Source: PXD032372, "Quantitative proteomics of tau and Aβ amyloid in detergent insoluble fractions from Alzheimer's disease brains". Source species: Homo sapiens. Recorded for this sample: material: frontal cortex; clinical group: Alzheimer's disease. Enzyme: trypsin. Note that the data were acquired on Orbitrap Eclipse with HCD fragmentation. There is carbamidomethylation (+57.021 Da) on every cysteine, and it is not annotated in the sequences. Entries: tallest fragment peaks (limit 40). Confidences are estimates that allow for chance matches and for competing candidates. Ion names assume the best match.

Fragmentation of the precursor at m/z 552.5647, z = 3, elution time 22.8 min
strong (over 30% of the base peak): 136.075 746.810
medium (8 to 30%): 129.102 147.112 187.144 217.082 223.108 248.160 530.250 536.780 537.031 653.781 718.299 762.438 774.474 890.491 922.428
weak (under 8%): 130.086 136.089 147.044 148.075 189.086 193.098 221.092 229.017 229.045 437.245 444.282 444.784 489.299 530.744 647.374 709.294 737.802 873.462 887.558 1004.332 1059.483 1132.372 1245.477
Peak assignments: y1-H2O (129.102), y1-NH3 (130.086), Imm-Y (136.075), y1 (147.112), internal ES-CO (189.086), a2 (193.098), internal ES (217.082), b2 (221.092), y2 (248.160), y4 (489.299), y9++ (530.250), y11++ (653.781), y12-H2O++ (709.294), y12++ (718.299), y13-H2O++ (737.802), y13++ (746.810), y8 (922.428), y9 (1059.483)
Peptide call: YGESCHGCSEQITK
Probability: 99%
PTMs: only the fixed ones
Molecular formula: C66H102N20O26S2
Error: +0.4 ppm
Backbone bonds with an ion: 8 of 13
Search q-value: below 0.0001
Protein match: LIM domain kinase 1 (LIMK1, P53667)
Observed mass: 1654.672 Da
Order taken from the database: S4-C5, G7-E10, Q11-I12